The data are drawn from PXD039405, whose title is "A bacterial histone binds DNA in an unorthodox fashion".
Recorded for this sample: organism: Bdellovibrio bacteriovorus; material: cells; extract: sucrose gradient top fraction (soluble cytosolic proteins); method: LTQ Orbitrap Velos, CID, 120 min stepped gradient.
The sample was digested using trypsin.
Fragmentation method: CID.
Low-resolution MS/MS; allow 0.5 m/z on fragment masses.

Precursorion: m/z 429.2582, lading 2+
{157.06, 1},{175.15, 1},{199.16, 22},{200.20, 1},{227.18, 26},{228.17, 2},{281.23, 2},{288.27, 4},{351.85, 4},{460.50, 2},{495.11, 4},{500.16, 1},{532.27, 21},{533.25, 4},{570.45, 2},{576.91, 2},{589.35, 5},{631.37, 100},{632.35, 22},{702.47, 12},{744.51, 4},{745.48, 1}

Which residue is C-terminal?
Arginine [R].

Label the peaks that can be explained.
m/z 631.37: y5
m/z 227.18: b2
m/z 632.35: y5 13C
m/z 199.16: a2
m/z 532.27: y4
m/z 288.27: y2
m/z 533.25: y4 13C
m/z 744.51: y6
m/z 745.48: y6 13C
m/z 175.15: y1

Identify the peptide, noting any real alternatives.
LLVDEIR (99%)